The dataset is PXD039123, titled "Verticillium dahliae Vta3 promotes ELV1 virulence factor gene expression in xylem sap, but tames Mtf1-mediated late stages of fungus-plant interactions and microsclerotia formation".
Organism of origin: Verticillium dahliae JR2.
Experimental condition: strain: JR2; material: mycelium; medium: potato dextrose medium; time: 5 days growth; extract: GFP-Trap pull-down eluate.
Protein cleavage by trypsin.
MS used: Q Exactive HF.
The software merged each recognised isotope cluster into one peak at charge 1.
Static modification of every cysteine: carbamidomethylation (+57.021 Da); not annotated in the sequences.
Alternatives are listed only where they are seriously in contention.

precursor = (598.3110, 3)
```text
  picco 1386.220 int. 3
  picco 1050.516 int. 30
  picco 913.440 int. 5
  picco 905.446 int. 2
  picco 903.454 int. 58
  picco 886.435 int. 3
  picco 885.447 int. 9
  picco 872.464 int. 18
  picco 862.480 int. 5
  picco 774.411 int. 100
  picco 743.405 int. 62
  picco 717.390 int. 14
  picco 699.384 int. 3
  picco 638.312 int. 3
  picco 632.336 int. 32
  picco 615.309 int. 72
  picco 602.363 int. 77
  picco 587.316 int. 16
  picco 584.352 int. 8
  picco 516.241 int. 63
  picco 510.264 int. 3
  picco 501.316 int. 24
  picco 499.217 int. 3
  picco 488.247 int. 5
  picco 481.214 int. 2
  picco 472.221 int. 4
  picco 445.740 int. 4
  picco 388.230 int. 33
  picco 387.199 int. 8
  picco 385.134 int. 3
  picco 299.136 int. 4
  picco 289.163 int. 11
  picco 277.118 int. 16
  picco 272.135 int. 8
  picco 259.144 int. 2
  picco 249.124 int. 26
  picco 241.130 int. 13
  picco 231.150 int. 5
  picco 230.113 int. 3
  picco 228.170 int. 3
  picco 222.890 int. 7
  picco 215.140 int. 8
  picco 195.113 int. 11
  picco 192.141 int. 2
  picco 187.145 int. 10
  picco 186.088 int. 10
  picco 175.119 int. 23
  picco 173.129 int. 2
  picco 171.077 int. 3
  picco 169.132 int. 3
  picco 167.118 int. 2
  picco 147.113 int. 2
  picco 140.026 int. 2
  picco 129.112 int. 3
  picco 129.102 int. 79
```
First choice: none found